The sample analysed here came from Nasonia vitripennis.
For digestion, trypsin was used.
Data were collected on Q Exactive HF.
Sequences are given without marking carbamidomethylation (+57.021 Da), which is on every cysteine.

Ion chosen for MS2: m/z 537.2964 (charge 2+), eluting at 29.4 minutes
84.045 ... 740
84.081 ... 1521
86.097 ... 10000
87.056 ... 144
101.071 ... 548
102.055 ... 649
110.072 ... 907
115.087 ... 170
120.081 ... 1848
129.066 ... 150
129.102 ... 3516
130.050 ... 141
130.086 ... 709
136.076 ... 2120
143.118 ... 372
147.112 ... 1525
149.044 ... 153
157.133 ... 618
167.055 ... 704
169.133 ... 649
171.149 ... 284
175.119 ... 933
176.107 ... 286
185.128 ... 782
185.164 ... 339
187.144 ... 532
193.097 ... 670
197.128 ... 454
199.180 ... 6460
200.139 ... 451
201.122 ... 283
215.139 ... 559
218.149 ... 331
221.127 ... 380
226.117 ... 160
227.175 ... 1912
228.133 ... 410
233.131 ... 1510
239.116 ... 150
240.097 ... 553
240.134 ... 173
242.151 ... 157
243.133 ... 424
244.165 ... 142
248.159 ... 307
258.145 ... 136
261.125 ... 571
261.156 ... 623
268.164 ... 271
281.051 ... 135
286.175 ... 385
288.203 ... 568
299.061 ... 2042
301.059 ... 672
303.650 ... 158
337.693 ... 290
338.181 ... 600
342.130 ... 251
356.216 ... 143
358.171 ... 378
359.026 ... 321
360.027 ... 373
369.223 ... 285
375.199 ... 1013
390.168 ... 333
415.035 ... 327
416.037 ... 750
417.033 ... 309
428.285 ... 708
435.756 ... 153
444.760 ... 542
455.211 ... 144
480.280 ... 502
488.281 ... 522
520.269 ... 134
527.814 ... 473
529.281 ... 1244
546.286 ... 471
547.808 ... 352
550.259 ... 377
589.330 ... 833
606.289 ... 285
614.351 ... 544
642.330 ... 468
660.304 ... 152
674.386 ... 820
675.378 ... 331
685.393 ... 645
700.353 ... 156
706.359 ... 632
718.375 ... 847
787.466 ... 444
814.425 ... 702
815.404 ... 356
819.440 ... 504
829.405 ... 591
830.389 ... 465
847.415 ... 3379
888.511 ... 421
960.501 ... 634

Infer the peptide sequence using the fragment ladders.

Precursor m/z 537.2964, charge 2+, neutral mass 1072.578 Da.

y series, C-terminal end first, starting from the mass of water plus a proton (19.018):
y1 147.112: +128.094 = K
y2 261.156: +114.044 = N
y3 375.199: +114.043 = N
y4 488.281: +113.082 = L/I
y5 589.330: +101.049 = T
y6 718.375: +129.045 = E
y7 847.415: +129.040 = E
y8 960.501: +113.086 = L/I
Delta mass, final y ion to intact peptide (MH+): 113.08 = L/I

b fragments, read from the N-terminus, starting with one proton (1.007):
b2 227.175: +226.168 = a gap consistent with L/I + L/I
b3 356.216: +129.041 = E

The matching sequence is IIEETLNNK, which has a calculated mass of 1072.576 Da. These steps cannot tell L from I.

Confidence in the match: 0.99
Matched peaks: y1 +K 147.112, y2 +N 261.156, y3 +N 375.199, y4 +L 488.281, y5 +T 589.330, y6 +E 718.375, y7 +E 847.415, y8 +I 960.501, b2 +II 227.175, b3 +E 356.216, y1-H2O 129.102, y1-NH3 130.086, y3-NH3 358.171, y7-H2O 829.405, y7-NH3 830.389, a2 199.180, imm. E-H2O 84.045, imm. K-NH3 84.081, imm. L/I 86.097, imm. N 87.056, imm. E 102.055